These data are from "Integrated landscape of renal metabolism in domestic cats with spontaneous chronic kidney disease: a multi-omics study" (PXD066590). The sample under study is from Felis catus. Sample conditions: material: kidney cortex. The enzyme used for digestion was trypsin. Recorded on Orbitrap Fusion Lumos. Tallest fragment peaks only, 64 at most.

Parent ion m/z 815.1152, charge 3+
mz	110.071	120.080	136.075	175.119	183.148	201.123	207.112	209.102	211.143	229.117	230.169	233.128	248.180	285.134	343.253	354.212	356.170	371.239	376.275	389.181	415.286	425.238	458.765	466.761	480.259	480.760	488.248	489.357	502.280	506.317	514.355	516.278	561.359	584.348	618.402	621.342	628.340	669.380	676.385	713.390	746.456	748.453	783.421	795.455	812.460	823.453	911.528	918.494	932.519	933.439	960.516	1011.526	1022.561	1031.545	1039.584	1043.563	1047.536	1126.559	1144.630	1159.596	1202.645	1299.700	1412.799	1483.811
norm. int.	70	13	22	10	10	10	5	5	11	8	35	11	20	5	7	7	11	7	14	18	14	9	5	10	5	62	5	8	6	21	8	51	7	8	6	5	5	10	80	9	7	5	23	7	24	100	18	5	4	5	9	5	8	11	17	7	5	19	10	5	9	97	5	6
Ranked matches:
#1 (+229.16)-AFLDFHALPYQVVEVNPVR (0.99)
Elemental formula: C113[13C]4H176N27[15N]O29
Monoisotopic mass: 2442.3263 Da
Precursor error: -1.0 ppm
Intensity explained: 76%
Taxon: Felis catus
Order not fixed by the main ion series: A1-L3, V15-N16, P17-V18
Peak labels:
| m/z | ion |
|---|---|
| 823.453 | b5 |
| 1299.700 | y11 |
| 676.385 | b4 |
| 110.071 | imm(H) |
| 480.760 | b6²⁺ |
| 516.278 | b7²⁺ |
| 230.169 | tag ion |
| 812.460 | y7 |
| 136.075 | imm(Y) |
| 389.181 | internal PYQ |
| 911.528 | y8 |
| 1039.584 | y9 |
| 120.080 | imm(F) |
| 1031.545 | b7 |
| 356.170 | internal FHA |
| 211.143 | internal LP |
| 201.123 | internal LD-CO |
| 1144.630 | b8 |
| 183.148 | internal LP-CO |
| 175.119 | y1 |
| 960.516 | b6 |
| 713.390 | y6 |
| 1202.645 | y10 |
| 229.117 | internal LD |
| 584.348 | y5 |
| 1022.561 | y9-NH3 |
| 795.455 | a5 |
| 561.359 | b3 |
| 371.239 | y3 |
| 354.212 | y3-NH3 |
| 1483.811 | y13 |
| 1412.799 | y12 |
| 285.134 | internal FH |
| 488.248 | internal PYQV |
| 209.102 | internal HA |
| 621.342 | b9²⁺ |
| 932.519 | a6 |